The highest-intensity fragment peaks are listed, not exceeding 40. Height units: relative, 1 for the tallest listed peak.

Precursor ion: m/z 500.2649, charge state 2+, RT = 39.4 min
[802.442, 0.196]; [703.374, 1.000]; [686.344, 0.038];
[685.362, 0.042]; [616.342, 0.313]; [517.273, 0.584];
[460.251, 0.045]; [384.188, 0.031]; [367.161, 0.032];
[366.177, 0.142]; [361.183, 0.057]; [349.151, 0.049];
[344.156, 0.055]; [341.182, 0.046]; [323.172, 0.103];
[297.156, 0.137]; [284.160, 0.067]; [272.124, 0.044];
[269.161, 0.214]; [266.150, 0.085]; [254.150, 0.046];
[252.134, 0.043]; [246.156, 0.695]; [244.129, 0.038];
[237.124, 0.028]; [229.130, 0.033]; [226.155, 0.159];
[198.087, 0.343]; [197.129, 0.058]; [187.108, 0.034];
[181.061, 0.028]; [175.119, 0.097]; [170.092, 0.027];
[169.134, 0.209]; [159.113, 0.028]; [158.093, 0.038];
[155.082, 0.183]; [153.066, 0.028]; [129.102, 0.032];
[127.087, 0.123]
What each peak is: 175.119 [y1], 246.156 [y2], 361.183 [y3], 460.251 [y4], 517.273 [y5], 616.342 [y6], 703.374 [y7], 802.442 [y8], 198.087 [b2], 297.156 [b3], 384.188 [b4], 158.093 [y1-NH3], 229.130 [y2-NH3], 344.156 [y3-NH3], 685.362 [y7-H2O], 686.344 [y7-NH3], 366.177 [b4-H2O], 170.092 [a2], 269.161 [a3], 159.113 [internal VS-CO], 169.134 [internal PV-CO], 187.108 [internal VS], 197.129 [internal PV], 244.129 [internal SVG], 266.150 [internal PVS-H2O], 272.124 [internal GVD], 284.160 [internal PVS]
Peptide: (carb)-GPVSVGVDAR, very strong, 99%
PTMs: carbamylation on the N-terminus | Calculated monoisotopic mass: 998.5145 Da | Precursor error: +0.7 ppm | Intensity explained: 84% | Protein match: Cathepsin S (CTSS, P25774) | Position in protein: 246-255 | Species: Homo sapiens | Order not fixed by the main ion series: G1-P2

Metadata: Sample: Homo sapiens. Conditions of this sample: clinical group: histologically normal; time: adult; material: monocytes; extract: basic reversed-phase peptide fractionation; method: basic reversed-phase fractionation, LTQ Orbitrap Elite; fraction: 22. enzyme=trypsin. MS2 fragmentation method: HCD.